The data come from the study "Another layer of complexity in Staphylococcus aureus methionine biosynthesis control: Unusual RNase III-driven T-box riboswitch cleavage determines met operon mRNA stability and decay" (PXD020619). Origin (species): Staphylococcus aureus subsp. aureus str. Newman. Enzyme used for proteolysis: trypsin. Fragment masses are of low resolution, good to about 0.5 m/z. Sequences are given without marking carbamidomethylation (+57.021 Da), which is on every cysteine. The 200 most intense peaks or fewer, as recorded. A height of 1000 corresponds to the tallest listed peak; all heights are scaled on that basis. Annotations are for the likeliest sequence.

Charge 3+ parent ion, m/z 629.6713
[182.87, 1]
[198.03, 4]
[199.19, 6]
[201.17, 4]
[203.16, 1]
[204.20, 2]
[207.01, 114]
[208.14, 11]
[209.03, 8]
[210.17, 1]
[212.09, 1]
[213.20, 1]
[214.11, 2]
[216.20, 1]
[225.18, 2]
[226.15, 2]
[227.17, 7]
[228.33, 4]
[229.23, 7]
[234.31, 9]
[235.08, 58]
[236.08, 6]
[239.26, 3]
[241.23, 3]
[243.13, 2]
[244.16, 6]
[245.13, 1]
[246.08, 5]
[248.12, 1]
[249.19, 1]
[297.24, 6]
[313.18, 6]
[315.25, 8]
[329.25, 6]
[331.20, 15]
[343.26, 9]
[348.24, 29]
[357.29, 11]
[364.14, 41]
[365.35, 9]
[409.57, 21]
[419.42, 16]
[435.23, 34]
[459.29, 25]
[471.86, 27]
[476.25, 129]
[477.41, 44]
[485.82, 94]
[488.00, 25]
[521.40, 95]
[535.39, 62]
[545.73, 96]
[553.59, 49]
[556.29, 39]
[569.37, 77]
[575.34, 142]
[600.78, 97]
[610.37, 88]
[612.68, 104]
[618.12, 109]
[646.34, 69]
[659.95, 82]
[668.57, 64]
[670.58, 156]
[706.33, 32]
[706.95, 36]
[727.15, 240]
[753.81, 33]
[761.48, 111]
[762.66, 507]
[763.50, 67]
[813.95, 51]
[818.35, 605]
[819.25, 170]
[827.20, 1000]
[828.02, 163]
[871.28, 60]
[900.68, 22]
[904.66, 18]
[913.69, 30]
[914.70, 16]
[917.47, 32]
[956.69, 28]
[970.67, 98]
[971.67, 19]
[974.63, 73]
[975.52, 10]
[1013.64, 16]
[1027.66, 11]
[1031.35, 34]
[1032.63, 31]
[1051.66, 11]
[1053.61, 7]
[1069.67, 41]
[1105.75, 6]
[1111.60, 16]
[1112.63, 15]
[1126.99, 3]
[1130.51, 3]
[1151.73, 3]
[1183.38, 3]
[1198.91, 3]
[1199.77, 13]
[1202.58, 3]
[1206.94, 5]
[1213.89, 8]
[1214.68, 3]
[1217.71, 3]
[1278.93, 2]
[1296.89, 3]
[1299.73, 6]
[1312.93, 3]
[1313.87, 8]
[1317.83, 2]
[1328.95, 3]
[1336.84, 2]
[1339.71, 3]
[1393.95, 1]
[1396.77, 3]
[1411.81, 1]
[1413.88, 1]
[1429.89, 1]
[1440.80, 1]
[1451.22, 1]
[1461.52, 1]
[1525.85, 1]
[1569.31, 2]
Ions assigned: 348.24 = y3; 476.25 = y4; 575.34 = y5; 646.34 = y6; 761.48 = y7; 818.35 = y8; 917.47 = y9; 974.63 = y10; 488.00 = y10^2; 610.37 = y12^2; 659.95 = y13^2; 569.37 = b5; 668.57 = b6; 913.69 = b8; 970.67 = b9; 485.82 = b9^2; 1069.67 = b10; 535.39 = b10^2; 706.33 = b14^2; 827.20 = b16^2; 871.28 = b17^2; 477.41 = y4 M+1; 819.25 = y8 M+1; 914.70 = b8 M+1; 971.67 = b9 M+1; 975.52 = y10 M+1
Best hit: IDKIVVNMGVGDAVQNSK [0.99]
Formula: C80H139N23O27S
Error: -0.6 ppm
Intensity explained: 55%
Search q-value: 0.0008
Species: Staphylococcus aureus
Neutral mass: 1885.992 Da
Order not fixed by the main ion series: I1-V5, N7-M8